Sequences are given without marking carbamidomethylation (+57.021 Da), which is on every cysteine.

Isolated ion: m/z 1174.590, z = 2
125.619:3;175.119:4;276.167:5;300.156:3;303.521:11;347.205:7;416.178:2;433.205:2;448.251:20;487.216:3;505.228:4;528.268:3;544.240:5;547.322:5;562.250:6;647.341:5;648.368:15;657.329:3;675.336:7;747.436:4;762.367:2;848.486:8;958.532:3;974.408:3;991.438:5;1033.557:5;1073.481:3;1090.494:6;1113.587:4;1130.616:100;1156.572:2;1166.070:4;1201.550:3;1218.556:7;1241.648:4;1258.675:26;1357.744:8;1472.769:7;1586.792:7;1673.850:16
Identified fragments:
mz,ion
175.119,y1
276.167,y2
347.205,y3
448.251,y4
547.322,y5
648.368,y6
747.436,y7
848.486,y8
1033.557,y10
1130.616,y11
1258.675,y12
1357.744,y13
1472.769,y14
1673.850,y16
505.228,b4
562.250,b5
675.336,b6
762.367,b7
991.438,b9
1090.494,b10
1218.556,b11
958.532,y9-H2O
1113.587,y11-NH3
1241.648,y12-NH3
487.216,b4-H2O
544.240,b5-H2O
657.329,b6-H2O
974.408,b9-NH3
1073.481,b10-NH3
1201.550,b11-NH3
647.341,a6
1166.070,precursor-NH3++
300.156,internal IEG
416.178,internal SNDV
Proposed sequence: FDIEGLSNDVQPGQTVTVTATR [firm]
Theoretical neutral mass: 2347.1656 Da
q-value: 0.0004
Observed mass: 2347.165 Da
Residues whose order the peaks leave open: F1-E4, G13-Q14

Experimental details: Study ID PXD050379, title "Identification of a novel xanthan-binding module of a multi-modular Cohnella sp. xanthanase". Sample organism: Cohnella sp. The sample: strain: 56 VKM B-36720; genome: JAZDQE000000000; material: culture supernatant (secretome); extract: in-gel tryptic digest. Enzyme: trypsin. Mass spectrometer Q Exactive HF, fragmentation HCD.